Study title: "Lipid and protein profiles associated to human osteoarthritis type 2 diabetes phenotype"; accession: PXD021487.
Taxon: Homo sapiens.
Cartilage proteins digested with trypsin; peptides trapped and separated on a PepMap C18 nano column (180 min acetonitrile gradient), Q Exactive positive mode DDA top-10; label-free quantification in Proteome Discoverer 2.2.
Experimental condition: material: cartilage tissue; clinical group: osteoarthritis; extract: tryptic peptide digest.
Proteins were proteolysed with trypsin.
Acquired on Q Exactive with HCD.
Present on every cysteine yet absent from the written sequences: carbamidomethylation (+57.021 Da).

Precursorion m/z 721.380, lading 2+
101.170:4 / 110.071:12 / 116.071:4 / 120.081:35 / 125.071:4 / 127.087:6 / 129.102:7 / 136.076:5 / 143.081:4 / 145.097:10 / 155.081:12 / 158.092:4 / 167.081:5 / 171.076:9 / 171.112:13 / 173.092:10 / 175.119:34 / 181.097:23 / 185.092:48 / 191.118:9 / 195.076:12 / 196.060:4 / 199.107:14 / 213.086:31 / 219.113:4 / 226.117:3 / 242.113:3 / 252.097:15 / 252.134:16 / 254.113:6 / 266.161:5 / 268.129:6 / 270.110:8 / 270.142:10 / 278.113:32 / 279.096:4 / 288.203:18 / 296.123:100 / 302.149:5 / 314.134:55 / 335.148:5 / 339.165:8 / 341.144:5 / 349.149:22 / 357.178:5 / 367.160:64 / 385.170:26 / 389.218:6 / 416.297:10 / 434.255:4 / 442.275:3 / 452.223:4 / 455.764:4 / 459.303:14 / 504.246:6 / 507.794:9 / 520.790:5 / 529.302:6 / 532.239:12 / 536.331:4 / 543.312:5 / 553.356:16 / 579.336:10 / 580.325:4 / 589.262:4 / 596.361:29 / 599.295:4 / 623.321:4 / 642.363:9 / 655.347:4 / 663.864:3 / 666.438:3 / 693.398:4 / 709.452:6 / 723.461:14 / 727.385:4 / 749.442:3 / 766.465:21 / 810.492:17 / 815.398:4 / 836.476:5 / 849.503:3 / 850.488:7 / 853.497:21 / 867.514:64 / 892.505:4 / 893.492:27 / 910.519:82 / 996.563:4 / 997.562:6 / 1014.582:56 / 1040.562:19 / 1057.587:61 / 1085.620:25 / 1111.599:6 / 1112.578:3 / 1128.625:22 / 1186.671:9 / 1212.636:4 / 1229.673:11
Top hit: DPTAFGSGIHK(+43.01)IR
Match probability: 90%
Other possibilities: none in contention
Protein: Hyaluronan and proteoglycan link protein 1 (HAPLN1, P10915); Organism: Homo sapiens; Measured neutral mass: 1440.745 Da; Stretches of unproven order: none
Interpreted peaks:
  110.071 imm. H
  120.081 imm. F
  145.097 int TA-CO
  155.081 int TA-H2O
  158.092 y1-NH3
  171.112 int GI
  173.092 int TA
  175.119 y1
  181.097 int PT-H2O
  185.092 a2
  191.118 int AF-CO
  195.076 b2-H2O
  199.107 int PT
  213.086 b2
  219.113 int AF
  252.134 int PTA-H2O
  270.142 int PTA
  288.203 y2
  296.123 b3-H2O
  314.134 b3
  349.149 int FGSG
  357.178 a4
  367.160 b4-H2O
  385.170 b4
  442.275 y3-NH3
  455.764 y8²⁺
  459.303 y3
  504.246 a5
  520.790 y9-NH3²⁺
  529.302 y9²⁺
  532.239 b5
  579.336 y4-NH3
  589.262 b6
  596.361 y4
  655.347 y12-NH3²⁺
  663.864 y12²⁺
  709.452 y5
  749.442 y6-NH3
  766.465 y6
  836.476 y7-NH3
  853.497 y7
  892.505 y8-H2O
  893.492 y8-NH3
  910.519 y8
  1040.562 y9-NH3
  1057.587 y9
  1111.599 y10-NH3
  1128.625 y10
  1212.636 y11-NH3
  1229.673 y11